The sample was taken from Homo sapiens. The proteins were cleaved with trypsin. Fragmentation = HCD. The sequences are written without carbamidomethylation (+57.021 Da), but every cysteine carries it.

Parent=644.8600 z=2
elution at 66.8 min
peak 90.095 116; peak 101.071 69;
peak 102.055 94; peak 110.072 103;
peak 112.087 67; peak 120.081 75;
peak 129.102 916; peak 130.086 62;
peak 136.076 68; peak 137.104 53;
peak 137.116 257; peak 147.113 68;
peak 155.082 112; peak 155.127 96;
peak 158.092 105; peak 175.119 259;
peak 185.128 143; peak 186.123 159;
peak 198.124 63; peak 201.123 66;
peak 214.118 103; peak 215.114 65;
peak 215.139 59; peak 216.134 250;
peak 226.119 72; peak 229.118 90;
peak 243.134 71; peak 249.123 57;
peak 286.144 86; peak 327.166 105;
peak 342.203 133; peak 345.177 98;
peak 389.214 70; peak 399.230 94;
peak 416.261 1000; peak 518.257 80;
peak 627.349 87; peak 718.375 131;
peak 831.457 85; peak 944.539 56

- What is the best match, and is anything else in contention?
  SKELLTVENQK
Assignment confidence: 99%

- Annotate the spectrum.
  y1 147.113
y3 389.214
y4 518.257
y6 718.375
y7 831.457
y8 944.539
b2 216.134
b3 345.177
y1-18 129.102
y1-17 130.086
b2-18 198.124
b3-18 327.166
imm(Q) 101.071
imm(E) 102.055